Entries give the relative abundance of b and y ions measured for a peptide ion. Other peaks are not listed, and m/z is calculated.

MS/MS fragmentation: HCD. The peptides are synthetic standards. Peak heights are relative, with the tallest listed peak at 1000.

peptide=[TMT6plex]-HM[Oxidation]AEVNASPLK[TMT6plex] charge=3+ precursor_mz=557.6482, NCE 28
257.636:10 b2^2
293.154:30 b3^2
293.710:500 y3^2
337.226:120 y4^2
357.676:220 b4^2
367.229:20 b1
376.276:150 y1
407.210:180 b5^2
464.231:620 b6^2
489.360:110 y2
499.750:700 b7^2
514.265:20 b2
543.266:210 b8^2
585.302:20 b3
586.413:1000 y3
591.792:10 b9^2
673.445:220 y4
714.344:70 b4
744.482:60 y5
813.413:80 b5
858.525:40 y6
927.456:30 b6
998.493:40 b7
1085.525:50 b8

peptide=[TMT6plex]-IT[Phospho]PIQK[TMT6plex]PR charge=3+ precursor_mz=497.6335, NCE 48
175.119:1000 y1
272.172:870 y2
315.218:60 y3^2
343.254:1000 b1
379.248:140 y4^2
435.790:50 y5^2
484.316:920 y6^2
629.430:130 y3
757.488:160 y4
870.572:160 y5
967.625:290 y6

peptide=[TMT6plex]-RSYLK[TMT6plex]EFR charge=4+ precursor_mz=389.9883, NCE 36
175.119:750 y1
193.639:230 b1^2
237.155:110 b2^2
318.687:90 b3^2
322.187:1000 y2
369.574:170 b5^3
375.229:90 b4^2
386.271:130 b1
404.748:520 y4^2
412.589:630 b6^3
451.230:240 y3
461.290:540 y5^2
542.821:110 y6^2
553.858:30 b5^2
586.337:150 y7^2
749.451:70 b4

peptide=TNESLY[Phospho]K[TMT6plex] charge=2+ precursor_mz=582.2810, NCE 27
216.098:570 b2
345.140:480 b3
376.276:520 y1
410.214:170 y4^2
432.173:150 b4
474.736:220 y5^2
531.757:80 y6^2
545.257:60 b5
619.305:1000 y2
732.389:550 y3
788.286:40 b6
819.422:890 y4
948.464:160 y5

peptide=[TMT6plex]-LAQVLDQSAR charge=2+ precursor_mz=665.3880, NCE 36
175.119:670 y1
246.156:40 y2
333.188:50 y3
343.254:450 b1
414.291:280 b2
461.247:1000 y4
542.350:350 b3
576.274:70 y5
641.418:360 b4
689.358:110 y6
754.502:150 b5
788.426:90 y7
869.529:360 b6
916.485:100 y8
987.522:290 y9
997.588:90 b7
1084.620:40 b8

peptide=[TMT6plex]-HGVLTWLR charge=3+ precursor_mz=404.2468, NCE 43
175.119:680 y1
184.118:970 b1^2
212.629:120 b2^2
288.203:210 y2
367.229:460 b1
424.251:1000 b2
474.282:230 y3
523.319:300 b3
575.330:330 y4
688.414:100 y5

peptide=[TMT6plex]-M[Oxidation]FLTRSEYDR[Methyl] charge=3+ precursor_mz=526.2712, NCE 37
189.135:1000 y1
304.162:80 y2
377.206:70 b1
420.204:80 y6^2
467.225:280 y3
470.728:40 y7^2
524.274:210 b2
527.270:60 y8^2
555.794:50 b7^2
596.267:110 y4
600.804:220 y9^2
637.358:50 b3
683.299:400 y5
694.840:50 b9^2

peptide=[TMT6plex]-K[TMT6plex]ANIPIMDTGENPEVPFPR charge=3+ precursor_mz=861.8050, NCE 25
386.758:286 b3^2
443.300:1000 b4^2
516.293:571 y4
548.368:714 b6^2
613.888:428 b7^2
615.361:286 y5
671.402:714 b8^2
721.926:286 b9^2
750.436:143 b10^2
814.958:428 b11^2
841.457:571 y7
849.911:143 y15^2
871.979:714 b12^2
885.592:428 b4
955.500:286 y8
985.027:286 b14^2
1034.561:286 b15^2
1141.564:143 y10
1242.611:143 y11
1698.816:143 y15

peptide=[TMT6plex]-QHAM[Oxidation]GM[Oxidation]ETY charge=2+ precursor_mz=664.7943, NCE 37
182.081:200 y1
283.129:140 y2
357.184:410 b4^2
358.229:270 b1
385.694:1000 b5^2
459.212:470 b6^2
495.288:690 b2
523.733:170 b7^2
566.325:630 b3
574.257:70 b8^2
713.360:220 b4
770.382:150 b5
917.417:40 b6

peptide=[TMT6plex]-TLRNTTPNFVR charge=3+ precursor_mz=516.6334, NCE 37
175.119:1000 y1
274.187:60 y2
300.705:120 b3^2
316.679:80 y5^2
331.218:90 b1
357.727:60 b4^2
421.256:90 y3
444.302:130 b2
458.774:180 b6^2
507.301:40 b7^2
535.299:130 y4
564.322:870 b8^2
600.403:40 b3
632.352:850 y5
637.856:370 b9^2
687.391:180 b10^2
733.399:150 y6
834.447:120 y7
916.541:50 b6
948.490:160 y8
1127.637:90 b8

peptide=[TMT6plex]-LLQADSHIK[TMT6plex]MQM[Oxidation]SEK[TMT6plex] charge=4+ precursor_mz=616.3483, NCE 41
343.254:560 b1
376.276:490 y1
456.338:540 b2
488.969:170 b9^3
497.780:200 b7^2
505.318:240 y2
532.650:40 b10^3
554.322:40 b8^2
575.336:40 b11^3
584.397:460 b3
592.350:410 y3
655.434:170 b4
678.375:60 y7^2
732.951:40 b9^2
739.386:50 y4
770.461:1000 b5
803.446:160 y9^2
846.963:100 y10^2
857.493:640 b6
994.552:70 b7
998.485:30 y6

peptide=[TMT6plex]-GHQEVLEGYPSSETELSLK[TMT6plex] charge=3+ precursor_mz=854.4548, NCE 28
341.180:230 b4^2
376.276:350 y1
390.714:420 b5^2
447.256:160 b6^2
489.360:280 y2
511.777:280 b7^2
540.288:1000 b8^2
552.309:60 b3
576.392:590 y3
621.819:170 b9^2
660.366:560 y10^2
681.352:70 b4
689.476:430 y4
741.898:80 y11^2
780.420:180 b5
818.518:170 y5
821.899:110 b13^2
893.504:130 b6
919.566:230 y6
936.944:190 b15^2
993.486:120 b16^2
1022.547:110 b7
1048.609:100 y7
1079.568:250 b8
1135.641:100 y8
1222.673:60 y9
1242.632:700 b9
1319.726:590 y10

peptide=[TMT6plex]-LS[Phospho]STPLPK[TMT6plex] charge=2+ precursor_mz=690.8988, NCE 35
343.254:270 b1
376.276:130 y1
473.328:1000 y2
510.253:40 b2
586.413:40 y3
683.465:430 y4
698.332:30 b4
784.513:60 y5
871.545:80 y6
908.469:40 b6
1038.543:10 y7